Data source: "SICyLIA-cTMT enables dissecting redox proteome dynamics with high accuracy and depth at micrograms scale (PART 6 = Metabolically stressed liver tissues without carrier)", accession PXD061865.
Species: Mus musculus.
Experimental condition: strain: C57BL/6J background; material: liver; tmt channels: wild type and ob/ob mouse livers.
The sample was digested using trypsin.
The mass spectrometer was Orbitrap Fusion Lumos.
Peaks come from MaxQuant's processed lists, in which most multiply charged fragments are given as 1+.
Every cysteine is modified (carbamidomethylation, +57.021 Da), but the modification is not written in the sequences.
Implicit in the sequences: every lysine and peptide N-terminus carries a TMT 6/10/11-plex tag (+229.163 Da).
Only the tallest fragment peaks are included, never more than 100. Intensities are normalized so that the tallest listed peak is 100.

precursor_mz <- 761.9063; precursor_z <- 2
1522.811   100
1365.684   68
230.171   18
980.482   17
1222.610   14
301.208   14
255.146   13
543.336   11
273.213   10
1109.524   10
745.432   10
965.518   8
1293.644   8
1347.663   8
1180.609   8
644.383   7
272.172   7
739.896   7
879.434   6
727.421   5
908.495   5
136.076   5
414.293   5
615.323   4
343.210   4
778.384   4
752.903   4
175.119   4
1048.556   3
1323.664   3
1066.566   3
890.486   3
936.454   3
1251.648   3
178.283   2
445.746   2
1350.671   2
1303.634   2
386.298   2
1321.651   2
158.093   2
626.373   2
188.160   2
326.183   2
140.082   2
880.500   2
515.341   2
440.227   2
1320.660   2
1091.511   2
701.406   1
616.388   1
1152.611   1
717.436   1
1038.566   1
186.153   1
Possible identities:
#1 ALQ[+0.9840]TTYGTNAPR: 99%
Mods: deamidation on Q3; Calculated mass: 1521.7990 Da; Mass error: -0.6 ppm; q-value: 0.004; From protein: Aflatoxin B1 aldehyde reductase member 2 (Akr7a2, Q8CG76); Neutral mass: 1521.798 Da; Residues whose order the peaks leave open: none
Explained peaks: 175.119 (y1); 272.172 (y2); 343.210 (y3); 615.323 (y6); 778.384 (y7); 879.434 (y8); 980.482 (y9); 1109.524 (y10); 1222.610 (y11); 301.208 (b1); 414.293 (b2); 543.336 (b3); 644.383 (b4); 745.432 (b5); 908.495 (b6); 965.518 (b7); 1066.566 (b8); 1180.609 (b9); 1251.648 (b10); 158.093 (y1-NH3); 255.146 (y2-NH3); 326.183 (y3-NH3); 1091.511 (y10-H2O); 626.373 (b4-H2O); 727.421 (b5-H2O); 890.486 (b6-H2O); 1048.556 (b8-H2O); 273.213 (a1); 386.298 (a2); 515.341 (a3); 616.388 (a4); 717.436 (a5); 880.500 (a6); 1038.566 (a8); 1152.611 (a9); 752.903 (parent-H2O²⁺); 1522.811 (parent); 136.076 (imm(Y)); 230.171 (tag ion)